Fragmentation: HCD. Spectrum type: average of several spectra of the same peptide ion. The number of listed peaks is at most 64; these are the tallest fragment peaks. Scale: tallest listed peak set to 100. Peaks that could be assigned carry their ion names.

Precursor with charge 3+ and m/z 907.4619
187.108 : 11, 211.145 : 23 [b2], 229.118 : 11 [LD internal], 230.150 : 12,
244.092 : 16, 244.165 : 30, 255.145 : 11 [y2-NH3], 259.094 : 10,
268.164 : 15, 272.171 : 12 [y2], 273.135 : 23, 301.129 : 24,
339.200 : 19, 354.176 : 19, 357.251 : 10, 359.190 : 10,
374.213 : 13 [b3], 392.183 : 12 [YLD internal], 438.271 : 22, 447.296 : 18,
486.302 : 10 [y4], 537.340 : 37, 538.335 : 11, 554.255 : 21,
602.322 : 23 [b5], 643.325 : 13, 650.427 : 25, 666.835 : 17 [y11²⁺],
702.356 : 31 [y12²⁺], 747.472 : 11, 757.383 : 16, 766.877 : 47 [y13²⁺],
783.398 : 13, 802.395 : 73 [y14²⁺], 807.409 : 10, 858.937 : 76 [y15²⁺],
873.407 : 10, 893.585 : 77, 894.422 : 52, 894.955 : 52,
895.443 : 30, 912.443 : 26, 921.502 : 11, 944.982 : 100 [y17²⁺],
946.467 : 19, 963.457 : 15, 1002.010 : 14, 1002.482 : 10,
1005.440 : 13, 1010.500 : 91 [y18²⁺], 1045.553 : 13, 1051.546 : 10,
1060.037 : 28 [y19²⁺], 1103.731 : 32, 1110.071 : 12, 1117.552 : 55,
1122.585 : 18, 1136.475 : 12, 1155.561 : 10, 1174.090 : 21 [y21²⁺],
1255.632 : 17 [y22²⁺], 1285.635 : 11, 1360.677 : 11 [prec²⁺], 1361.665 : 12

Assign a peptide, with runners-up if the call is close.
PLYLDVMTALAEAFNNGERETLPR
Certainty: 0.99
Other contenders: none found

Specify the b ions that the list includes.
b2, b3 and b5.

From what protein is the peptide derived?
Probable pyruvate-flavodoxin oxidoreductase (ydbK, P52647), residues 335 to 358.

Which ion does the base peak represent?
m/z 944.982 is due to y17²⁺, that is, the last 17 residues (TALAEAFNNGERETLPR), charge 2+.

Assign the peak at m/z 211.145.
m/z 211.145, ion b2, the first 2 residues (PL), charge 1+.